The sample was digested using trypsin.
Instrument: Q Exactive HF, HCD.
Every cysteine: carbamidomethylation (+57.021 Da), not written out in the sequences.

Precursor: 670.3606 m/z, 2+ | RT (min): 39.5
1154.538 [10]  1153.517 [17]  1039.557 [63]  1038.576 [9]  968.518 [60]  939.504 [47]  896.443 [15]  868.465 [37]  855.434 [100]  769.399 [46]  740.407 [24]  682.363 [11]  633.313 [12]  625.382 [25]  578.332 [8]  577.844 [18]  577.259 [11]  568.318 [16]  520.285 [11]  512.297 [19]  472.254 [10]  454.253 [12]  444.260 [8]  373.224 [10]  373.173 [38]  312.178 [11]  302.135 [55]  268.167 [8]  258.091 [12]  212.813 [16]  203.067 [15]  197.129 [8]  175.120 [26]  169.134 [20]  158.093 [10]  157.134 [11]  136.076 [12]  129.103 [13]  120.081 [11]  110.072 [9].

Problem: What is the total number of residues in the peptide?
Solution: 13 residues long.

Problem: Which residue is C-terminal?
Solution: The residue is arginine (R).

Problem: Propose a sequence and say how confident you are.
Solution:
* FGPVAVSIDAAHR | 99%

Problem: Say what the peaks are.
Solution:
ion	m/z
imm(H)	110.072
imm(F)	120.081
y1-17	158.093
y1	175.120
internal-PVA	268.167
y2	312.178
a5	444.260
y4	454.253
b5	472.254
y11^2+	568.318
y6	682.363
y7	769.399
y8	868.465
y9	939.504
y10	1038.576
Probable second peptide in the scan: SDVAIDDISLHR, charge 2, m/z 670.84; its peaks: b2 203.067, b3 302.135, b4 373.173, y4 512.297, y5 625.382, y6 740.407, y7 855.434, y8 968.518, y9 1039.557